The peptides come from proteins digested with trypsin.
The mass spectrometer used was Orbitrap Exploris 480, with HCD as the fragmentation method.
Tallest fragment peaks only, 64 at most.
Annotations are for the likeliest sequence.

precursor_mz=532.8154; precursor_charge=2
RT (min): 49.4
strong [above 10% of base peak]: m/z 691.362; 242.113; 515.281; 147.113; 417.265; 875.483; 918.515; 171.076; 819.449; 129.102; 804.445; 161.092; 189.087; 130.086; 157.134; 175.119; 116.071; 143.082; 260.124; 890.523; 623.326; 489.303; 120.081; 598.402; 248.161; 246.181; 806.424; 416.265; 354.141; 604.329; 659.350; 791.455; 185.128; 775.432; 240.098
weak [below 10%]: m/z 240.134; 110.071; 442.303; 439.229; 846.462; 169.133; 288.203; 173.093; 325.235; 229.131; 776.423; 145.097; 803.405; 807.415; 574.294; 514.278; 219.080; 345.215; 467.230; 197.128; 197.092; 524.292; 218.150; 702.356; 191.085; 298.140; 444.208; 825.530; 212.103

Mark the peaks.
y1+ 147.113
y2+ 246.181
y4+ 442.303
y5+ 598.402
y7+ 825.530
b2+ 240.098
b3+ 354.141
b5+ 623.326
b7+ 819.449
b8+ 918.515
y1-H2O+ 129.102
y1-NH3+ 130.086
a2+ 212.103
a7+ 791.455
a8+ 890.523

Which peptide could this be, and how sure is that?
[Gln->pyro-Glu]-QQNIRPVVK - 0.99
Probable co-eluting peptide: STAISDAGITK (2+), giving b2+ 189.087, y2+ 248.161, b3+ 260.124, y5+ 489.303, y6+ 604.329, y7+ 691.362, y8+ 804.445, y9+ 875.483